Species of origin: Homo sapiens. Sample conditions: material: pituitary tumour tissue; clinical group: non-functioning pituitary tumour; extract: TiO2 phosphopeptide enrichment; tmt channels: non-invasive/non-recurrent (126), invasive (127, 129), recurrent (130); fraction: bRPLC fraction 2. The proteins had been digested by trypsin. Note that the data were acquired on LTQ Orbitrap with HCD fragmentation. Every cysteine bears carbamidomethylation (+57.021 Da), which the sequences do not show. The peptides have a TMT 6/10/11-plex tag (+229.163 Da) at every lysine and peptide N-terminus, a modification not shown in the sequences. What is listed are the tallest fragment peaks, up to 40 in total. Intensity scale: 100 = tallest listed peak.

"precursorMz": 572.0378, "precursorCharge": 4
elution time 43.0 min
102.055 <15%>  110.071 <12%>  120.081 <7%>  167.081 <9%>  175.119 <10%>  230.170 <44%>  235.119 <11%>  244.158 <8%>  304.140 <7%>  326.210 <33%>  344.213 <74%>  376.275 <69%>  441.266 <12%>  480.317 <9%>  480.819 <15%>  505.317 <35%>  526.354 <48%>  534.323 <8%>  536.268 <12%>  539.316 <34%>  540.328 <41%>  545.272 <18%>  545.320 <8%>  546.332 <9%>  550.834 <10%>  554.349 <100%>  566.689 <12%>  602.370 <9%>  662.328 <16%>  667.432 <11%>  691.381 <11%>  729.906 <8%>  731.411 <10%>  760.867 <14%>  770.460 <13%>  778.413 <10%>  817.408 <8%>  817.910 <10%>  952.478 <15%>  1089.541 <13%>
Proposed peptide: GGPILGAS[Phospho]PHHSSSGEEK
Certainty: 99%
Modifications: phosphorylation on S8 | Formula: C89[13C]8H156N25[15N]2O34P | Share of listed intensity explained: 69% | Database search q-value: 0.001 | Protein: Rab11 family-interacting protein 5 (RAB11FIP5, Q9BXF6) | Location: 487-504 | Taxon: Homo sapiens | Measured neutral mass: 2284.122 Da
Matched peaks: [(102.055, "immonium E"), (110.071, "immonium H"), (230.170, "tag ion"), (235.119, "int. PH"), (244.158, "y2-H2O++"), (344.213, "b2"), (376.275, "y1"), (441.266, "b3"), (505.317, "y2"), (526.354, "a4"), (536.268, "y8-H2O++"), (545.272, "y8++"), (554.349, "b4"), (662.328, "y10++"), (667.432, "b5"), (691.381, "y4"), (760.867, "y13-H3PO4++"), (778.413, "y5"), (817.408, "y14-H3PO4++"), (817.910, "y14-H3PO4++ iso1"), (952.478, "y7"), (1089.541, "y8")]